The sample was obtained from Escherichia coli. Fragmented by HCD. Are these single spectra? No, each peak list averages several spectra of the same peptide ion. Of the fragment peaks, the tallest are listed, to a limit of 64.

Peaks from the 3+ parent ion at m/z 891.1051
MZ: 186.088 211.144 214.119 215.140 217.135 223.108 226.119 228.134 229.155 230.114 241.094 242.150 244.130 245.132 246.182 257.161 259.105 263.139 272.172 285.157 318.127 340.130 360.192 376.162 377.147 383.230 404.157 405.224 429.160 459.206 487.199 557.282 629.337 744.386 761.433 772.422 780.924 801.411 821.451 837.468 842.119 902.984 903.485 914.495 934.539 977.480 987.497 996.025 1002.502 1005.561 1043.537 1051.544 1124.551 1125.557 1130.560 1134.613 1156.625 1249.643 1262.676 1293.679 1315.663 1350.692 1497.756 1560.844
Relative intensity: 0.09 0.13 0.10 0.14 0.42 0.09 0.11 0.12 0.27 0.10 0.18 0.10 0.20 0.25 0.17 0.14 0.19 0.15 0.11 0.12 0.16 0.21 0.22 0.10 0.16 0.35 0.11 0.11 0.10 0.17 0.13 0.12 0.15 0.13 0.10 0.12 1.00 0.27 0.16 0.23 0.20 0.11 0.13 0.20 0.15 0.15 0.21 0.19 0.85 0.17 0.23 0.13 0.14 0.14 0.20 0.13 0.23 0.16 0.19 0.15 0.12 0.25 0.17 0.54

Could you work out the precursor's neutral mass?
The neutral mass is 2670.293 Da, from (m/z − 1.00728) × 3.

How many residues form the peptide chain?
24 amino acid residues.

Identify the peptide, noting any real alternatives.
GNSYMQWMIPGLHLELGPNSAEVK
Confidence: near certain
Not ruled out: n/a

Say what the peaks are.
y2-17 (229.155); b3-18 (241.094); y2 (246.182); b3 (259.105); b4-18 (404.157); int. PGLH (405.224); y7 (744.386); y15(2+) (780.924); y8 (801.411); y16(2+) (837.468); y17(2+) (902.984); y17(2+) M+1 (903.485); y9 (914.495); y18(2+) (996.025); y10 (1043.537); y19-17(2+) (1051.544); y11 (1156.625); y12 (1293.679); y15 (1560.844)